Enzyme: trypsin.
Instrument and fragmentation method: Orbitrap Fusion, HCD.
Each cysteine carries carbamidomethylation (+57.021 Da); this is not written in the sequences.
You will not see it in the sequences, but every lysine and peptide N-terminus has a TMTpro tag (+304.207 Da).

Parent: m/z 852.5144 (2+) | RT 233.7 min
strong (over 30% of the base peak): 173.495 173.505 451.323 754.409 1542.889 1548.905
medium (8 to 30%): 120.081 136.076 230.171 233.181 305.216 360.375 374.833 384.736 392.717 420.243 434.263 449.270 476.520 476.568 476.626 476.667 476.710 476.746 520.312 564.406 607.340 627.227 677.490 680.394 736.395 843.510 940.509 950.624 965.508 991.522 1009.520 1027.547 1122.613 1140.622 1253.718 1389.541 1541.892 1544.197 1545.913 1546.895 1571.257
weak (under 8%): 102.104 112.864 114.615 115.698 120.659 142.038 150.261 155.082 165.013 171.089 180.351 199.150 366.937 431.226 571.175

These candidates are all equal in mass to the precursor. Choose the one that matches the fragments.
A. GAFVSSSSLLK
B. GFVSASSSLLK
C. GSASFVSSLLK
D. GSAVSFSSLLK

C - GSASFVSSLLK. Looking at matched b and y ions, we get 7 for A, 7 for B, 12 for C and 9 for D.

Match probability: 0.99
Labelled peaks: F immonium at 120.081, tag ion at 305.216, b2+ at 449.270, y1+ at 451.323, b3+ at 520.312, y2+ at 564.406, b4+ at 607.340, y3+ at 677.490, b5-H2O+ at 736.395, b5+ at 754.409, parent-H2O++ at 843.510, b7+ at 940.509, y6+ at 950.624, b8+ at 1027.547, b9-H2O+ at 1122.613, b9+ at 1140.622, b10+ at 1253.718